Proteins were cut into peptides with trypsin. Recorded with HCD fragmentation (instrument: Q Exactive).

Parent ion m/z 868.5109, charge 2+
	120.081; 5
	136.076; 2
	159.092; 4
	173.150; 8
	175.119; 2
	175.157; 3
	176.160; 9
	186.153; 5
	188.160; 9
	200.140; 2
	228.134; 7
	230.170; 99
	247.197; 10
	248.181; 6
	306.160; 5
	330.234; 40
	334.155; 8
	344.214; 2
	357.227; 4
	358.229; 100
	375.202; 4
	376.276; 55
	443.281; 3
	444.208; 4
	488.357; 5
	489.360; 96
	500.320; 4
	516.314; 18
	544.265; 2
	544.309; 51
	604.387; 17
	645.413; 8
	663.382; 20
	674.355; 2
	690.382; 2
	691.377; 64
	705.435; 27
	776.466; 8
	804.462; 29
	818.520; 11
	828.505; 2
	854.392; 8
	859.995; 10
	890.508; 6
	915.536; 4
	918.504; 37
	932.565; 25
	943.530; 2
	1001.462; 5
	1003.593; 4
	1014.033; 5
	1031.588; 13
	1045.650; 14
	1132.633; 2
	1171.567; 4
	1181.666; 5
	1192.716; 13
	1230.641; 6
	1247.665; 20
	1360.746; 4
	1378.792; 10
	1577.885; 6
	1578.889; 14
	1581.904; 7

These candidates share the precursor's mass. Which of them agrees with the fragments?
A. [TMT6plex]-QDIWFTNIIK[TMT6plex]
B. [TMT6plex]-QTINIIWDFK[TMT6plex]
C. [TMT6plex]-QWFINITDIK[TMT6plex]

Final answer: C, [TMT6plex]-QWFINITDIK[TMT6plex].

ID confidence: 99%
Matched peaks:
y1+	376.276
y2+	489.360
y3+	604.387
y4+	705.435
y5+	818.520
y6+	932.565
y7+	1045.650
y8+	1192.716
y9+	1378.792
b1+	358.229
b2+	544.309
b3+	691.377
b4+	804.462
b5+	918.504
b6+	1031.588
b7+	1132.633
b8+	1247.665
b9+	1360.746
y6-NH3+	915.536
b3-NH3+	674.355
b8-NH3+	1230.641
a1+	330.234
a2+	516.314
a3+	663.382
a4+	776.466
a5+	890.508
a6+	1003.593
precursor-NH3++	859.995
int. IN-CO	200.140
int. IN	228.134
int. WF-CO	306.160
int. WF	334.155
int. FIN	375.202
int. NITD	444.208
imm(F)	120.081
imm(W)	159.092
cleaved tag	230.170